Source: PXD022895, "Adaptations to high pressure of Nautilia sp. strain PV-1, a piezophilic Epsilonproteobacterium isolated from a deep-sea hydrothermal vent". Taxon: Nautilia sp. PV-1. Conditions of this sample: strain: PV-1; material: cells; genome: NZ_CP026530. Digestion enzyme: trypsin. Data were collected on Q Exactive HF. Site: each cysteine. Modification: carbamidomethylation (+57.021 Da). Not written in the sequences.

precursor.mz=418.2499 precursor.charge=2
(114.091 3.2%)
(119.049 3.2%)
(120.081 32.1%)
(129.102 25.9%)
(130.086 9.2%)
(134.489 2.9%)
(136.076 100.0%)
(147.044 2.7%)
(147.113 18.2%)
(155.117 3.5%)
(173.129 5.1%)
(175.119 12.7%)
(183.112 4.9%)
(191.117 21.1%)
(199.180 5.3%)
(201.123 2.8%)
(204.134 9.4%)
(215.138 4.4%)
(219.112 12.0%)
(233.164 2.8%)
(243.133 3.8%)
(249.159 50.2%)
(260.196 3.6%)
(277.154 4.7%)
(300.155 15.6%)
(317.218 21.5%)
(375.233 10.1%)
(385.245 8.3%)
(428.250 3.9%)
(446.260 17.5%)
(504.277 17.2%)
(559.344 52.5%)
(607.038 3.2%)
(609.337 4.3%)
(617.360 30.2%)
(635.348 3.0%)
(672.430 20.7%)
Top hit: YLIEGLK (confidence 0.99)
PTMs: none | Bonds covered: 6 of 6 | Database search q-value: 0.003 | Protein match: Glutamine--fructose-6-phosphate aminotransferase [isomerizing] (glmS, B9L6I4) | Location: 16-22 | Stretches of unproven order: none
What each peak is: y(1) +K = 147.113; y(2) +L = 260.196; y(3) +G = 317.218; y(4) +E = 446.260; y(5) +I = 559.344; y(6) +L = 672.430; b(2) +YL = 277.154; y(1)-H2O = 129.102; y(1)-NH3 = 130.086; y(4)-H2O = 428.250; a(2) = 249.159; internal IE-CO = 215.138; internal IE = 243.133; internal IEG = 300.155; Y immonium = 136.076